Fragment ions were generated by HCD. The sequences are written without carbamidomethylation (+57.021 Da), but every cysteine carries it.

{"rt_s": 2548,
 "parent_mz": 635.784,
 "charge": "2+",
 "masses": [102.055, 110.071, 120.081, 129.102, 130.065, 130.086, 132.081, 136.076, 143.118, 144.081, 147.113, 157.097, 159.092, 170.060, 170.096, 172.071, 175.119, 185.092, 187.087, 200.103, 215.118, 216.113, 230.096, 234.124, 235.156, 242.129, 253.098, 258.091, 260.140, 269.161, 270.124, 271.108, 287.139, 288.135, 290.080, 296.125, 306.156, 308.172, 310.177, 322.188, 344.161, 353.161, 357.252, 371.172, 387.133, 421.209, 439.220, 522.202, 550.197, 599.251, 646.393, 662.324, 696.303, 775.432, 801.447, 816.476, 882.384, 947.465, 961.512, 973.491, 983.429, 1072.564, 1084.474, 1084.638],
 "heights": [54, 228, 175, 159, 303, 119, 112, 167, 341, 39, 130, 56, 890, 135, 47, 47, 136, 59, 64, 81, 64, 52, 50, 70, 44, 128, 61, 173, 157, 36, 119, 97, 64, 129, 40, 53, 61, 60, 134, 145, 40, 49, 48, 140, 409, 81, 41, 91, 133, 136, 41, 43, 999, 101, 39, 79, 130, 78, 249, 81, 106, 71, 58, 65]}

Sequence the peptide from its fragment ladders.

Precursor m/z 635.784, charge 2+, neutral mass 1269.553 Da.

Take water plus a proton (19.018) as the start and read the y series from the C-terminus:
y1 147.113: +128.095 = K
y2 310.177: +163.064 = Y
y3 439.220: +129.043 = E
y4 599.251: +160.031 = C(+57.02)
y5 696.303: +97.052 = P
y6 882.384: +186.081 = W
y7 983.429: +101.045 = T
y8 1084.474: +101.045 = T
Gap between the last y ion and the whole peptide (MH+): 186.09 = W

Match: WTTWPCEYK, calculated mass 1269.549 Da.

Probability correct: 0.99
Peaks accounted for: 147.113: y1 | 310.177: y2 | 439.220: y3 | 599.251: y4 | 696.303: y5 | 882.384: y6 | 983.429: y7 | 1084.474: y8 | 288.135: b2 | 129.102: y1-H2O | 130.086: y1-NH3 | 421.209: y3-H2O | 270.124: b2-H2O | 371.172: b3-H2O | 260.140: a2 | 230.096: int PC-CO | 258.091: int PC | 290.080: int CE | 387.133: int PCE | 550.197: int PCEY | 102.055: E immonium | 136.076: Y immonium | 159.092: W immonium